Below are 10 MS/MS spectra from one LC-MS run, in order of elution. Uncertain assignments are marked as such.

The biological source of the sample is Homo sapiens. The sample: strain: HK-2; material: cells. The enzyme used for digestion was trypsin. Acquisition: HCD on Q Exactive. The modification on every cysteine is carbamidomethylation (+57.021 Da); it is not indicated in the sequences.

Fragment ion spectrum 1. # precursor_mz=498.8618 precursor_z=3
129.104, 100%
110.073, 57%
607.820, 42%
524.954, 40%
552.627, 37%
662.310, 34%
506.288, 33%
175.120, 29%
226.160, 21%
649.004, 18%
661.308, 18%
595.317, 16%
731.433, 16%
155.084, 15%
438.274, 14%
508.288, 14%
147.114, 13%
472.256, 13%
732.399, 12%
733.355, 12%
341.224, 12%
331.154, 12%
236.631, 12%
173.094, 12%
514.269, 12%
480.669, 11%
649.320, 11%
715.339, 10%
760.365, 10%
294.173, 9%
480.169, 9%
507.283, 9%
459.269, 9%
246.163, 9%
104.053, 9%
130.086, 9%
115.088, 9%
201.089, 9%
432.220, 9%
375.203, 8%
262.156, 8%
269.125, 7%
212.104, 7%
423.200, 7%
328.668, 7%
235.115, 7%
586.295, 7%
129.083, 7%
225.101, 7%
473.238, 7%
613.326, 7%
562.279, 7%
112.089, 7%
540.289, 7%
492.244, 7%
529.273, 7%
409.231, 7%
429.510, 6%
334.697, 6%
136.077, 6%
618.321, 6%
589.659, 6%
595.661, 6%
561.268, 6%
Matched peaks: nothing assigned
What it could be: unidentified

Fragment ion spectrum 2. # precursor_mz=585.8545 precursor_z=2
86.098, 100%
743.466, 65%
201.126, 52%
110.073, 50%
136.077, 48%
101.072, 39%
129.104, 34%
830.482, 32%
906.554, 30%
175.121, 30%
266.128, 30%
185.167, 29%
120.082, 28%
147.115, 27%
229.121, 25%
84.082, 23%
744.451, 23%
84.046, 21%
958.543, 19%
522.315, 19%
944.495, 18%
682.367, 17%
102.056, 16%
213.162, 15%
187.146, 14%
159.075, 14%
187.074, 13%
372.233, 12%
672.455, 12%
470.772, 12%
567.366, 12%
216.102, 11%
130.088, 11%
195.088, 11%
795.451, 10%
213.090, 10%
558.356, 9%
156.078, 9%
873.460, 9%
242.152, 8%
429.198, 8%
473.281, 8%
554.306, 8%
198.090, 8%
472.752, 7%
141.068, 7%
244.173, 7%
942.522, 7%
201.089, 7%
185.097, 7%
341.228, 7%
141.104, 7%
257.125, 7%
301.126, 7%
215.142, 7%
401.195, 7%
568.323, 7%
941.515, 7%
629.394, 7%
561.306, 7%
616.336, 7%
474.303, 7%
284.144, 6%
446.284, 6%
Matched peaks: y1 (175.121), y7^2 (372.233), y8 (830.482), y9 (958.543), b2 (213.162), y9-NH3 (941.515), y9-H2O^2 (470.772), a2 (185.167), immonium Q-NH3 (84.046), immonium L/I (86.098), immonium Q (101.072), y9-NH3 13C (942.522)
What it could be:
- VLQSPATTVVR: 85%

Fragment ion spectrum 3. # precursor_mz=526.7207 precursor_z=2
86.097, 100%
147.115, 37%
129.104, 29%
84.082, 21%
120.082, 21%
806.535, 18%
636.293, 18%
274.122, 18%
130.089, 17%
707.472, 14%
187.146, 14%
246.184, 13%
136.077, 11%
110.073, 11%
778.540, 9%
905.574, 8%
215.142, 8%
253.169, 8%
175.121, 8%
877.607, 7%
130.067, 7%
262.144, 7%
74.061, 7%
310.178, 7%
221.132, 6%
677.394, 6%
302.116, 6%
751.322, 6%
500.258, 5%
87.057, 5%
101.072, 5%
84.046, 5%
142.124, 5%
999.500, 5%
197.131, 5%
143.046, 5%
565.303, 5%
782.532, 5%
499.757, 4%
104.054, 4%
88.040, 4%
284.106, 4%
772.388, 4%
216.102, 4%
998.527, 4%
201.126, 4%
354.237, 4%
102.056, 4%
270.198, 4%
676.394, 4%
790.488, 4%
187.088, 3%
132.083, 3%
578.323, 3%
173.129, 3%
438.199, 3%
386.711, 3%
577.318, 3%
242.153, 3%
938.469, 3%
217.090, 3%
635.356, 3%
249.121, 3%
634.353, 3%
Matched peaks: nothing assigned
What it could be: unidentified

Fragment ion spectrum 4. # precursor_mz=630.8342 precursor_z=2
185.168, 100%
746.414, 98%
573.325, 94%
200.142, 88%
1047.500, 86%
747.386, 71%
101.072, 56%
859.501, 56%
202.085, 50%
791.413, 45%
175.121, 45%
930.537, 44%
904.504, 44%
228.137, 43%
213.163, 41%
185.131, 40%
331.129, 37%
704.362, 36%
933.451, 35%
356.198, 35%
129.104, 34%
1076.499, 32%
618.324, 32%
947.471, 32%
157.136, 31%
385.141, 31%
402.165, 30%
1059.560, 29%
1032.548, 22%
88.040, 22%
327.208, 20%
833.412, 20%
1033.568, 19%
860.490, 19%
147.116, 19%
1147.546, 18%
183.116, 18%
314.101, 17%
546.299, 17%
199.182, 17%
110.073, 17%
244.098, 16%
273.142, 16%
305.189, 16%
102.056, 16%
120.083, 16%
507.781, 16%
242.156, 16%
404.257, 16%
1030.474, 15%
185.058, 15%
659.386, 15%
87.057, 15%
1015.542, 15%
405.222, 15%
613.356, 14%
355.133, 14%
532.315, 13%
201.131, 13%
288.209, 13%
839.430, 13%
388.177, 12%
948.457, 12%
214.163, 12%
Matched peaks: nothing assigned
What it could be: unassigned

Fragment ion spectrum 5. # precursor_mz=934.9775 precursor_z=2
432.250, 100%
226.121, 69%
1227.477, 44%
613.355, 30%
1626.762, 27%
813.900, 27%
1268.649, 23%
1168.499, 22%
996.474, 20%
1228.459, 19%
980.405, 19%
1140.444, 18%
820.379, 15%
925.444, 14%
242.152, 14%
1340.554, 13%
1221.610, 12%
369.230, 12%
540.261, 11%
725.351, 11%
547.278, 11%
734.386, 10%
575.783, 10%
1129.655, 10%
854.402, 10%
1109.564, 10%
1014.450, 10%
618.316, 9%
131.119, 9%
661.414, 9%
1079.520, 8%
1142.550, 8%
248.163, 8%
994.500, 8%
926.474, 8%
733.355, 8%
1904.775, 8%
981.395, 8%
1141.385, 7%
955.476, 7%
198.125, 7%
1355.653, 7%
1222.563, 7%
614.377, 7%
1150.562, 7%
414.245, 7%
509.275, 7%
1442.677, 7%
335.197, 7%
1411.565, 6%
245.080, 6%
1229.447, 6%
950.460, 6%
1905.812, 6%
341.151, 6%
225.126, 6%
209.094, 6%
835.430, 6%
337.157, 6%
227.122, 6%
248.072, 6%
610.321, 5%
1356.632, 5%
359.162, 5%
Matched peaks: nothing assigned
What it could be: not identified

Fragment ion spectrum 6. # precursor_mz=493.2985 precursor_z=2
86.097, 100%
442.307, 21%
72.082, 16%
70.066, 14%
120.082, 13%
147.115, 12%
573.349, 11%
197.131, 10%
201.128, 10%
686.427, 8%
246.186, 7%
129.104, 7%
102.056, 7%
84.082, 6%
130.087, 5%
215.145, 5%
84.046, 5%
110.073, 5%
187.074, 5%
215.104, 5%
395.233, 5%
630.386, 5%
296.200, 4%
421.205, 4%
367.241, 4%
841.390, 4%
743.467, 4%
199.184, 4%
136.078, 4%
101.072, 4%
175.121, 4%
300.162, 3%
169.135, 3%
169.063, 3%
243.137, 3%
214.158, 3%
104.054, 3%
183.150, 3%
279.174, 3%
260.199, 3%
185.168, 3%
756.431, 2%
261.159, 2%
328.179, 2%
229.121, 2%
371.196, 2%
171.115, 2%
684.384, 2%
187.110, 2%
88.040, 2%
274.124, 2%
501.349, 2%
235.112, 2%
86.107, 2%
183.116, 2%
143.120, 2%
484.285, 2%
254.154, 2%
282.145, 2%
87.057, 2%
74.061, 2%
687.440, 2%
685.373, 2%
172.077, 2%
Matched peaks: nothing assigned
What it could be: unknown

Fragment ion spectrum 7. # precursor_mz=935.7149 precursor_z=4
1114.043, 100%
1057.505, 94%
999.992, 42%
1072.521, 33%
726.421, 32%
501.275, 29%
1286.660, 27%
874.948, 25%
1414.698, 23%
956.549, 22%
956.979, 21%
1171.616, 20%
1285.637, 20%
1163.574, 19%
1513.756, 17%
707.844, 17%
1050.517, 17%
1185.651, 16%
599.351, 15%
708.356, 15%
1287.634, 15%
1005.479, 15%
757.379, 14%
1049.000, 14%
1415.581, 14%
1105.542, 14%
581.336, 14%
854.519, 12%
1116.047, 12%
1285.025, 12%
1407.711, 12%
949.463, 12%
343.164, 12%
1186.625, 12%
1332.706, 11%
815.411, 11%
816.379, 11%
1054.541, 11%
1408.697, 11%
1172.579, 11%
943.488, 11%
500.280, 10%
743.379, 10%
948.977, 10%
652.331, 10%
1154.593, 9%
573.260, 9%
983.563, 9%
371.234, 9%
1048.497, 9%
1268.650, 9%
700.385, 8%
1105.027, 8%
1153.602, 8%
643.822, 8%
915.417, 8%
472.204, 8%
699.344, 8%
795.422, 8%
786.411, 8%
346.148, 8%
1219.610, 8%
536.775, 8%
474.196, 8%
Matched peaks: nothing assigned
What it could be: no peptide assigned

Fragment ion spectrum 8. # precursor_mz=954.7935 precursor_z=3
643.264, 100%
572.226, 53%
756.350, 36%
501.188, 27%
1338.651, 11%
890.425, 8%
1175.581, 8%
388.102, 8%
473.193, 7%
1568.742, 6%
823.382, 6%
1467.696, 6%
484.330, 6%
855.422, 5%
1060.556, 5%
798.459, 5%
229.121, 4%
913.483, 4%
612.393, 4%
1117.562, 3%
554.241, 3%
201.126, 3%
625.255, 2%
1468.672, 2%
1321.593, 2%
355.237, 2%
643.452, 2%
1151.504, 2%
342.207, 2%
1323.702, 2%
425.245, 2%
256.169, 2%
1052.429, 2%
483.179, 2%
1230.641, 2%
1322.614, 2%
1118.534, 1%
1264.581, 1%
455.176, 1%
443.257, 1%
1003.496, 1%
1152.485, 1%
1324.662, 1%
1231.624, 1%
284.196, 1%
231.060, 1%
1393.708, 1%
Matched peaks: nothing assigned
What it could be: unknown

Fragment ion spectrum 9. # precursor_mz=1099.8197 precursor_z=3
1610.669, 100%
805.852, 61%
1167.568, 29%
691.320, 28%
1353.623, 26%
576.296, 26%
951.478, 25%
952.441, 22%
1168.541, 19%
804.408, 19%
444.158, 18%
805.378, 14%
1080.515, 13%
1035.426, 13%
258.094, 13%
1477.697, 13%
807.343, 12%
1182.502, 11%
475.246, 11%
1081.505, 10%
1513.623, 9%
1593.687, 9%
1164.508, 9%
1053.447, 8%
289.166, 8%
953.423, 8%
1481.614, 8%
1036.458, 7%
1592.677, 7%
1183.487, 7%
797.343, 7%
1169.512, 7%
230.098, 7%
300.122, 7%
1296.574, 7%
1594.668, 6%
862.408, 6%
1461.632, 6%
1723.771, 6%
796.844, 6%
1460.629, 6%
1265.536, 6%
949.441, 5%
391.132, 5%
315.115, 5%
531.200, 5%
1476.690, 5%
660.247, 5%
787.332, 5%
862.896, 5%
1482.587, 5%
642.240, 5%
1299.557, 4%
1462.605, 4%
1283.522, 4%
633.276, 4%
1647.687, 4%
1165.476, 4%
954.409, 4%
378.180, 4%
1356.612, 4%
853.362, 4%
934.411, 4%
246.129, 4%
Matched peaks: nothing assigned
What it could be: no confident match

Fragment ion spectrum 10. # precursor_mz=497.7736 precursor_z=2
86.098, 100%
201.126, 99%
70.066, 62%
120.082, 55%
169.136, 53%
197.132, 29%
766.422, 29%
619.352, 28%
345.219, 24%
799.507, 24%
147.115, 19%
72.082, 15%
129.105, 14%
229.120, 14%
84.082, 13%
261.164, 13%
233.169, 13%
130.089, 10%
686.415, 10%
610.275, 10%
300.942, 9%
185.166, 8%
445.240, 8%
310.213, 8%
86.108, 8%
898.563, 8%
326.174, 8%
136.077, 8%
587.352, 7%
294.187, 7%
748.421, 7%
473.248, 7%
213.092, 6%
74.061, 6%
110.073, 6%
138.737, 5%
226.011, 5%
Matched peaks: y1 (147.115), y2 (294.187), y5 (619.352), y6 (766.422), b2 (229.120), b4 (473.248), y1-H2O (129.105), y1-NH3 (130.089), y6-H2O (748.421), a2 (201.126), int. IF-CO (233.169), int. IF (261.164), int. PDL (326.174), immonium P (70.066), immonium K-NH3 (84.082), immonium L/I (86.098), immonium F (120.082)
What it could be:
- DIFPDLFK: 80%